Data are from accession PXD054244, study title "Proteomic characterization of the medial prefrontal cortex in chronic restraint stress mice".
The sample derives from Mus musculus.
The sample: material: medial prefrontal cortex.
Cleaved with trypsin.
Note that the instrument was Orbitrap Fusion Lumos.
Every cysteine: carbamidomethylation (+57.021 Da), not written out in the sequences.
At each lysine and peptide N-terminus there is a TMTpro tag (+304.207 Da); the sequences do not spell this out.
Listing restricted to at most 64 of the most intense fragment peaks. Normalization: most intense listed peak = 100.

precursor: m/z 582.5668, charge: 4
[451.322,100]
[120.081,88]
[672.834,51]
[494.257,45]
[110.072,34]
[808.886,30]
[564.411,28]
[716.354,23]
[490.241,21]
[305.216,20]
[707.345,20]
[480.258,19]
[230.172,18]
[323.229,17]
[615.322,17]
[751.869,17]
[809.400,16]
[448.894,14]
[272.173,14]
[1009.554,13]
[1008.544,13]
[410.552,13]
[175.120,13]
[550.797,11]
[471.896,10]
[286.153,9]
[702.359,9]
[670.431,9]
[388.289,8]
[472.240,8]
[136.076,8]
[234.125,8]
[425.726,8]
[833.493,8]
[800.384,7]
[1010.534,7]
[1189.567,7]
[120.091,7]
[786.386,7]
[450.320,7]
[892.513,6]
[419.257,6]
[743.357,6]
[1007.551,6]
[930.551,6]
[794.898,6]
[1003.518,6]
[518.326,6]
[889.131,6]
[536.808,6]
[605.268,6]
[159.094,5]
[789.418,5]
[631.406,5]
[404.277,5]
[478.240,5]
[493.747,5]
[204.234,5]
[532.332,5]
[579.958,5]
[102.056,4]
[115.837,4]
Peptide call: REEMHLEDSANFIK, very strong, 99%
Mods: only the fixed ones; Cleavages seen: 11 of 13; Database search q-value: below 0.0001; Stretches of unproven order: R1-E2, E3-M4
Explained peaks: 102.056 imm. E; 110.072 imm. H; 120.081 imm. F; 305.216 intact tag; 410.552 b7³⁺; 425.726 b4²⁺; 448.894 b8³⁺; 451.322 y1; 494.257 b5²⁺; 550.797 b6²⁺; 564.411 y2; 579.958 y12³⁺; 615.322 b7²⁺; 672.834 b8²⁺; 707.345 b9-H2O²⁺; 716.354 b9²⁺; 743.357 b10-NH3²⁺; 751.869 b10²⁺; 800.384 b11-NH3²⁺; 808.886 b11²⁺